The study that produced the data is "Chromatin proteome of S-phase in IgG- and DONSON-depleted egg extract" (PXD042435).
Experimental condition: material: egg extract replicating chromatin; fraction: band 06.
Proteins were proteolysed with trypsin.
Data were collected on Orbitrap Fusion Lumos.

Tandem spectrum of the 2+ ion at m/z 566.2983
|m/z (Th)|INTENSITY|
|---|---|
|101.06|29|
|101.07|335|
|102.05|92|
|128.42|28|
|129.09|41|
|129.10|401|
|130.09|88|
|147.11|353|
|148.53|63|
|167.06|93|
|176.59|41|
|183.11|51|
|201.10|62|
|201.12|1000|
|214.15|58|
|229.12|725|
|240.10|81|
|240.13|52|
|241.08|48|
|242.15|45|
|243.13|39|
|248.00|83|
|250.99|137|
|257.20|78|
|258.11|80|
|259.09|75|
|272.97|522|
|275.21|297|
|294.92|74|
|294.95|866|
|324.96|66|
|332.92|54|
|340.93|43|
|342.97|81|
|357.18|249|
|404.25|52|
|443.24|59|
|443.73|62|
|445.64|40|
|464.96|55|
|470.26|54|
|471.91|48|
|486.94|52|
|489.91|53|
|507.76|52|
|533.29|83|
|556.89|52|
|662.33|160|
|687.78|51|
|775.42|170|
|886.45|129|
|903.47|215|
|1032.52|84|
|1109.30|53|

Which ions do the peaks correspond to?
201.12 a2 | 229.12 b2 | 129.10 y1-H2O | 147.11 y1 | 101.07 Imm-Q | 275.21 y2 | 357.18 b3 | 903.47 y7 | 775.42 y6 | 662.33 y5 | 886.45 y7-NH3 | 102.05 Imm-E | 130.09 y1-NH3 | 1032.52 y8 | 533.29 y4 | 240.10 internal-EQ-H2O | 258.11 internal-EQ | 257.20 y2-H2O | 259.09 internal-EE | 443.73 y7-NH3(2+) | 443.24 y7-H2O(2+) | 214.15 internal-QL-CO | 470.26 b4 | 404.25 y3 | 507.76 y8-H2O(2+) | 241.08 internal-EE-H2O | 242.15 internal-QL | 243.13 internal-LE

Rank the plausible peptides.
VEQLEEEKK [almost certain]